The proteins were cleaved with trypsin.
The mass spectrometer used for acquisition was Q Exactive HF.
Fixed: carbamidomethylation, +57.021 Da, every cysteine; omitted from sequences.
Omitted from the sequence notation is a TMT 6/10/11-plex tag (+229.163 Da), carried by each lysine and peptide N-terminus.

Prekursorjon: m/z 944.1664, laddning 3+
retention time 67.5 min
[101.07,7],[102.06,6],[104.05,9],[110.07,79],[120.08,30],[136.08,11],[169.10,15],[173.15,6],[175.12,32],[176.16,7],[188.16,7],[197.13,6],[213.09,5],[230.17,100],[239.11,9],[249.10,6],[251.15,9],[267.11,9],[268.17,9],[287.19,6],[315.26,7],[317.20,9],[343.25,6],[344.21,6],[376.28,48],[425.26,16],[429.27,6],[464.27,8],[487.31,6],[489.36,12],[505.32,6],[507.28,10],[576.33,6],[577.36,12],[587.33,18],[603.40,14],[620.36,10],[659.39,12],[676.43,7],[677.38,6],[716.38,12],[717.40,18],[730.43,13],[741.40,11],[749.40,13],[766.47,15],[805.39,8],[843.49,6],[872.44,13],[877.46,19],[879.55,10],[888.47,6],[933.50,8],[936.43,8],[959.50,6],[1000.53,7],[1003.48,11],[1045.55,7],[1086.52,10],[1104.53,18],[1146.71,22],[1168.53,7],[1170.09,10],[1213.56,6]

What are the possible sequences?
IEDM(ox)AMMTHLHEPAVLYNLK
P(correct): 85%
Runners-up: IEDMAM(ox)MTHLHEPAVLYNLK (confidence 10%)

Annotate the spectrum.
y1: 376.28
y2: 489.36
y3: 603.40
y4: 766.47
y5: 879.55
y8: 1146.71
b1: 343.25
b3: 587.33
b6: 936.43
b8: 1168.53
b5-CH4SO: 741.40
b6-CH4SO: 872.44
b7-CH4SO: 1003.48
b8-CH4SO: 1104.53
a1: 315.26
int PAV: 268.17
immonium E: 102.06
immonium M: 104.05
immonium H: 110.07
immonium Y: 136.08
intact tag: 230.17

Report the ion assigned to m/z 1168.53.
The identity of the m/z 1168.53 peak is b8: the first 8 residues (IEDMAMMT), charge 1+.

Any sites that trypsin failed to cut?
Count: 0.

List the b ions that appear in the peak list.
b1, b3, b6 and b8.